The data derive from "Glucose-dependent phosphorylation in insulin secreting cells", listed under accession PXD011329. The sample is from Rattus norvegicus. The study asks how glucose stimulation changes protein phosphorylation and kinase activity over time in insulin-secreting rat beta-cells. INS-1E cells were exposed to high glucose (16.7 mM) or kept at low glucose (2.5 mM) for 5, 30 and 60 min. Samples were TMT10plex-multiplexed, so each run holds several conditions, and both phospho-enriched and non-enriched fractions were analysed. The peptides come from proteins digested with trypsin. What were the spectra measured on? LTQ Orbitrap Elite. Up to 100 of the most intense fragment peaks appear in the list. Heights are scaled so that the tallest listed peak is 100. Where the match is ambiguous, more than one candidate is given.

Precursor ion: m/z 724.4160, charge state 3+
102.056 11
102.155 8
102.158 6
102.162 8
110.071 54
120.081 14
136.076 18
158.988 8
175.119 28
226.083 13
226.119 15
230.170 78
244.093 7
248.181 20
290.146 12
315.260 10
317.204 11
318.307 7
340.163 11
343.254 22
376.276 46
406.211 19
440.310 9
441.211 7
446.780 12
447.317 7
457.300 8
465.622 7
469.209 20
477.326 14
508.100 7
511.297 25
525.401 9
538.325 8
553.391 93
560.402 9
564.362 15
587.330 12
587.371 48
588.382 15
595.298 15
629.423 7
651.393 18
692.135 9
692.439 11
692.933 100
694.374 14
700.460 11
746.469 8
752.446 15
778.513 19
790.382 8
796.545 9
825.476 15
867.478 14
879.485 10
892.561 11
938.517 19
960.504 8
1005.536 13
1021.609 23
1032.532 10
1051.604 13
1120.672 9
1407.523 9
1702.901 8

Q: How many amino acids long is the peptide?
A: The peptide is 16 residues long.

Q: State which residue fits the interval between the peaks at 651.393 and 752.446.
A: The distance between the peaks is 101.053, which fits the residue mass of threonine (T), 101.048.

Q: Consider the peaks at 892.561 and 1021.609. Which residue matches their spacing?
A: The match is glutamate (E): gap 129.048, residue mass 129.043.

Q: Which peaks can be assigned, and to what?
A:
376.276 → y1
477.326 → y2
564.362 → y3
651.393 → y4
752.446 → y5
867.478 → y6
938.517 → y7
1051.604 → y8
343.254 → b1
440.310 → b2
553.391 → b3
778.513 → b5
892.561 → b6
1021.609 → b7
1120.672 → b8
315.260 → a1
525.401 → a3
340.163 → PQN internal
469.209 → PQNE internal
102.056 → imm. E

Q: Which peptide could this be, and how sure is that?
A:
1. [+229.1629]-LPLPQNEVIADTSSTK[+229.1629] (0.99)

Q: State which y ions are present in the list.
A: y1, y2, y3, y4, y5, y6, y7 and y8.

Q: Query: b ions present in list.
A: b1, b2, b3, b5, b6, b7 and b8.

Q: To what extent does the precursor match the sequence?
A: Since the calculated m/z is 724.4156, the error works out to +0.5 ppm.

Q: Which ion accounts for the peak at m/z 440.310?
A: Identity of m/z 440.310: b2 - the first 2 residues (LP), charge 1+.